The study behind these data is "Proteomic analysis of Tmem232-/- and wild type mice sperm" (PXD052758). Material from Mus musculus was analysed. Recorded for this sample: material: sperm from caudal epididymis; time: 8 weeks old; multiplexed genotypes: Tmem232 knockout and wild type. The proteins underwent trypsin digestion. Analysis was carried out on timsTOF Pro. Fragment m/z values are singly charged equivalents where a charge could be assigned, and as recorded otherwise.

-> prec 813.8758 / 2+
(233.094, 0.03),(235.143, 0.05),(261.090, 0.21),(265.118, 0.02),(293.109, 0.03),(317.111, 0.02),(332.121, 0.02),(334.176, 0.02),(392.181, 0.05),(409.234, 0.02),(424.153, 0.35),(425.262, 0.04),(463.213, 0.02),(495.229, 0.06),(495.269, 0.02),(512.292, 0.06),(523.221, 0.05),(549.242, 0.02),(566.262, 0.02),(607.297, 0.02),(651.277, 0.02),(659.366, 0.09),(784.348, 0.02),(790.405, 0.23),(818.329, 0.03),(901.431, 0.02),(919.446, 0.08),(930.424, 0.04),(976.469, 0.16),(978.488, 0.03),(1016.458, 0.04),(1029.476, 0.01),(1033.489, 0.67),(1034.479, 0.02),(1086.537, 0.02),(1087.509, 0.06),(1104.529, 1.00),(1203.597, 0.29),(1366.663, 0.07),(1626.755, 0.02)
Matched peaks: 233.094 (a2) | 261.090 (b2) | 334.176 (YVA internal) | 392.181 (EYV internal) | 424.153 (b3) | 425.262 (y3) | 495.229 (a4) | 495.269 (y4-NH3) | 512.292 (y4) | 523.221 (b4) | 651.277 (b6) | 659.366 (y5) | 790.405 (y6) | 901.431 (y7-H2O) | 919.446 (y7) | 976.469 (y8) | 1016.458 (y9-NH3) | 1033.489 (y9) | 1087.509 (y10-NH3) | 1104.529 (y10) | 1203.597 (y11) | 1366.663 (y12)
Possible peptides:
1. MEYVAGGEMFSHLR: secure
Formula: C71H107N19O21S2
Observed mass: 1625.737 Da